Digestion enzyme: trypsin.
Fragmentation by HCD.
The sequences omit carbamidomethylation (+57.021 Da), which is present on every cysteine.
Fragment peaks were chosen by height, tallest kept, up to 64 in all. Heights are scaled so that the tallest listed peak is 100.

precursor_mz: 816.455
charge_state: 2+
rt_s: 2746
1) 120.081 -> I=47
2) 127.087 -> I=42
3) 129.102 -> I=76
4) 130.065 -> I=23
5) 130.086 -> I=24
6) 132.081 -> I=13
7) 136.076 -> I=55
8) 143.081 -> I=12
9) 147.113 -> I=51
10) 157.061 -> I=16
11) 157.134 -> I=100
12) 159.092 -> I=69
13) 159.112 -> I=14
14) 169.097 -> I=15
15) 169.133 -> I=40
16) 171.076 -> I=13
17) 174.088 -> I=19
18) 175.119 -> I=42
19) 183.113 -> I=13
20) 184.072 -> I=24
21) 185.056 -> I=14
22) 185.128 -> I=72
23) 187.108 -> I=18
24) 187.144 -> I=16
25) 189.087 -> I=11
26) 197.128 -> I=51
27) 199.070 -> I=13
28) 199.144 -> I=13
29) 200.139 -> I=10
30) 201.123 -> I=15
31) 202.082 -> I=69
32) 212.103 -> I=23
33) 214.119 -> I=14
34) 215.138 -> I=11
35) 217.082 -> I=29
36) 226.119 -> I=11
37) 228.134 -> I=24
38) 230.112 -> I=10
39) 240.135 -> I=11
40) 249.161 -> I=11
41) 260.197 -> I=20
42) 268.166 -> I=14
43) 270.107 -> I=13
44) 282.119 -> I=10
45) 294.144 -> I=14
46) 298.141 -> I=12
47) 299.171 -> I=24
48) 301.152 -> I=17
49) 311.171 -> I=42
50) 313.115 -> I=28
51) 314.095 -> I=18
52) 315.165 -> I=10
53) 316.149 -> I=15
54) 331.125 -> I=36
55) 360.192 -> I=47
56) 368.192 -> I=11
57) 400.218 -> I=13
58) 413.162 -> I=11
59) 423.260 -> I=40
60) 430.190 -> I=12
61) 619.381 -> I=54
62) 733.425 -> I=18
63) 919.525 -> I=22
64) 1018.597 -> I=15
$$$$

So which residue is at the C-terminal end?
That is lysine (K).

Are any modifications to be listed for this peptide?
The answer is no.

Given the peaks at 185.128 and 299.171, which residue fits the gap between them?
The spacing comes out at 114.043. That corresponds to asparagine (N), residue mass 114.043.

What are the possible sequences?
1. ALNSEVVSVNPVYLK (prob. 0.99)

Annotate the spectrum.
[(157.134, "a(2)"), (129.102, "y(1)-H2O"), (185.128, "b(2)"), (136.076, "imm(Y)"), (619.381, "y(5)"), (147.113, "y(1)"), (360.192, "int(PVY)"), (311.171, "int(VNP)"), (423.260, "y(3)"), (331.125, "int(NSE)"), (313.115, "int(NSE-H2O)"), (299.171, "b(3)"), (130.086, "y(1)-NH3"), (919.525, "y(8)"), (260.197, "y(2)"), (733.425, "y(6)"), (301.152, "int(SVN)"), (316.149, "int(SEV)"), (1018.597, "y(9)"), (400.218, "int(VSVN)"), (430.190, "int(NSEV)"), (298.141, "int(SEV-H2O)"), (368.192, "b(4)-H2O"), (315.165, "int(LNS)")]

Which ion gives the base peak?
The ion a(2) gives the peak at m/z 157.134; it corresponds to the first 2 residues (AL), charge 1+, minus CO.